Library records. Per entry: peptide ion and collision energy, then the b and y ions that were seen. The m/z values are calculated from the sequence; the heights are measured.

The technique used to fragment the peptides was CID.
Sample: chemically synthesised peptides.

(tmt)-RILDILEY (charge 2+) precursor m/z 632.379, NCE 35
364.237 50 b4++
386.271 2 b1
420.779 12 b5++
477.321 28 b6++
537.292 1 y4
541.842 100 b7++
612.439 3 b3
727.466 12 b4
840.550 8 b5
953.635 13 b6
1082.677 6 b7

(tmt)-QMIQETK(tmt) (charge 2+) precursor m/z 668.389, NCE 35
358.229 42 b1
376.276 100 y1
477.323 63 y2
489.269 58 b2
489.778 17 y6++
602.353 62 b3
606.366 27 y3
730.412 28 b4
734.425 59 y4
847.509 37 y5
859.455 39 b5
960.502 21 b6
978.549 63 y6

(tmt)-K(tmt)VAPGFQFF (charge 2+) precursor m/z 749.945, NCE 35
313.155 2 y2
427.797 2 b4++
441.213 2 y3
529.842 15 b6++
587.428 12 b1
588.282 5 y4
593.871 100 b7++
645.303 6 y5
667.405 95 b8++
686.497 23 b2
742.356 18 y6
757.534 25 b3
813.393 5 y7
911.608 2 b5
912.461 2 y8
1058.676 11 b6
1186.735 7 b7

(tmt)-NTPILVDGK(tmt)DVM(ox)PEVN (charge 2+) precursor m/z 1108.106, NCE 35
344.213 5 b1
445.261 14 b2
458.225 7 y4
542.314 2 b3
655.398 12 b4
756.445 58 b10++
768.482 14 b5
780.911 5 y12++
805.980 19 b11++
819.355 2 y7
867.550 14 b6
879.497 77 b12++
885.979 2 y14++
928.024 7 b13++
936.503 2 y15++
982.577 100 b7
992.545 33 b14++
1039.599 5 b8
1042.079 86 b15++
1233.635 30 y9
1348.662 5 y10
1396.856 2 b9
1447.730 5 y11
1511.883 7 b10
1560.814 2 y12
1610.952 5 b11
1757.987 7 b12
1770.951 2 y14